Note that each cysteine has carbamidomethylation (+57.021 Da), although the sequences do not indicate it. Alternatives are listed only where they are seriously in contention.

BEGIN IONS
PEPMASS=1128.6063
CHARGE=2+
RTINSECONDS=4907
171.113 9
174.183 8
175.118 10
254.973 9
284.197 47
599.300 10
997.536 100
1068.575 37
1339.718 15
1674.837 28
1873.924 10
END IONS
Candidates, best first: {"GILVAQGDYGTLAPGEQAAGVLR": "high"}
Molecular formula: C99H162N28O32
Cleavages seen: 8 of 22
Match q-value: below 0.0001
Neutral mass: 2255.198 Da
Stretches of unproven order: G1-I2, A5-Q6, G7-Y9, G10-L12, P14-L22
Assigned peaks: b(2) (171.113); y(1) (175.118); b(3) (284.197); y(10) (997.536); y(11) (1068.575); y(14) (1339.718); y(17) (1674.837); y(19) (1873.924)

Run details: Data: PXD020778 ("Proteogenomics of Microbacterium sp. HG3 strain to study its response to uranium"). Taxon: Microbacterium sp. Sample details: strain: HG3. Protease for the digest: trypsin. What were the spectra measured on? Q Exactive HF.